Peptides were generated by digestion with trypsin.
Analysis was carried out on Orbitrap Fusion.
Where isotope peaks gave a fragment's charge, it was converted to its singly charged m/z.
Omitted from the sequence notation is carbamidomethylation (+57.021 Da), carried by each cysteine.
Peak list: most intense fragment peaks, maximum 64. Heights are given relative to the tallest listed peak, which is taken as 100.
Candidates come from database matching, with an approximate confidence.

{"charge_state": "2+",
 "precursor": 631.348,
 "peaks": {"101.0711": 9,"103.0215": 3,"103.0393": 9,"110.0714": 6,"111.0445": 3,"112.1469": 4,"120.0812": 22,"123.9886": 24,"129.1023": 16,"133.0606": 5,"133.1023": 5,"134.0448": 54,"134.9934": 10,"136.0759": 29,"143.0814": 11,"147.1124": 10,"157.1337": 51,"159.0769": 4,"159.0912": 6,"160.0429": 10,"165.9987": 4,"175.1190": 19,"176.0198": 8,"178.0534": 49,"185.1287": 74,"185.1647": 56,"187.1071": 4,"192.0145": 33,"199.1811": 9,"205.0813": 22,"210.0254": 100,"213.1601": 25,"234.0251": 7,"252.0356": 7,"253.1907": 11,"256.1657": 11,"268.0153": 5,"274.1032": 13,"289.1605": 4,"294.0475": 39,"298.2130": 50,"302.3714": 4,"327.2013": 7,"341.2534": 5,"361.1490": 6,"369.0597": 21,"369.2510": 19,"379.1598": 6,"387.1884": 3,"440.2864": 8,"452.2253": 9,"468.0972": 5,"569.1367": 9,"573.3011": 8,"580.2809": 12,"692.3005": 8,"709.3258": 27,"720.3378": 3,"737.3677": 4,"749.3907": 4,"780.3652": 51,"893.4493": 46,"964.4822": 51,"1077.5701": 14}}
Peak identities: 175.12 y1; 289.16 y2; 452.23 y3; 580.28 y4; 709.33 y5; 780.37 y6; 893.45 y7; 964.48 y8; 1077.57 y9; 185.13 b2; 298.21 b3; 369.25 b4; 692.30 y5-17; 157.13 a2; 341.25 a4; 256.17 int ALA; 101.07 immonium Q; 136.08 immonium Y
Sequence: ALLALAEQYNR
How sure: 99%
Alternative assignments: n/a
Mods: none
Elemental formula: C56H92N16O17
Calculated monoisotopic mass: 1260.6826 Da
Share of listed intensity explained: 42%
Cleavages seen: 9 of 10
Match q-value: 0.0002